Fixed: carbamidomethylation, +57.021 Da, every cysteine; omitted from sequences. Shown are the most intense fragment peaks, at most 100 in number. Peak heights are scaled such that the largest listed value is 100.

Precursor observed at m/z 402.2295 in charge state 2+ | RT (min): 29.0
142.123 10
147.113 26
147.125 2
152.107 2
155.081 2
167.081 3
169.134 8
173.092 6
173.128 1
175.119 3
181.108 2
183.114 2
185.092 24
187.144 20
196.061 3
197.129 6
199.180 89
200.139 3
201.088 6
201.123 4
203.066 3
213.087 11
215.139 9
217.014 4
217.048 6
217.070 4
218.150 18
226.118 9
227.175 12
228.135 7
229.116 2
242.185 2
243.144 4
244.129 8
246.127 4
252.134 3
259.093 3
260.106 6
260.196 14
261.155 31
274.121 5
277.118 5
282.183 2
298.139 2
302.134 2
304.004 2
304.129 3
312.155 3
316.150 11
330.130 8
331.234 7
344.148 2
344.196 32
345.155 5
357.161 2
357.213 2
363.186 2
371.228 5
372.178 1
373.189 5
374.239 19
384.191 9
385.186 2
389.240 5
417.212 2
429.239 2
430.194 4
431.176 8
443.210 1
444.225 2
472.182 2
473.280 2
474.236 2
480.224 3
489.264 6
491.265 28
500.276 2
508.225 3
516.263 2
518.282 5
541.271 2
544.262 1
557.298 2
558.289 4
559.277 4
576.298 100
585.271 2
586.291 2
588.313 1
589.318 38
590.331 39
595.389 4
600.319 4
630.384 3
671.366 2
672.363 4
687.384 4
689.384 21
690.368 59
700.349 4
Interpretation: ITAEELK 0.55; else LTAEEIK 0.30; else ITAEEIK 0.15
Ions assigned, assuming the first:
ion	m/z
y6	690.368
y5	589.318
y1	147.113
a2	187.144
y2	260.196
b2	215.139
int(AEE)	330.130
int(TAEE)	431.176
b2-H2O	197.129
y4	518.282
y3	389.240
y3-H2O	371.228
y6-H2O	672.363
int(TAE)	302.134
y2-H2O	242.185
a5	516.263
y4-H2O	500.276
int(AEEL)	443.210
int(EEL)	372.178
b5	544.262
Probable co-eluting peptide: DPVCLAK/2 at m/z 401.71, with b2 213.087, y2 218.150, b3 312.155, y3 331.234, y4 491.265, b5 585.271, y5 590.331, y6 687.384

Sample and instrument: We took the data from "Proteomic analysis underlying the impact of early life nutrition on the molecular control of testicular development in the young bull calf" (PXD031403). The sample derives from Bos taurus. Recorded for this sample: material: testes parenchyma. Protein digestion was performed with trypsin. Fragmentation: HCD; instrument: Q Exactive.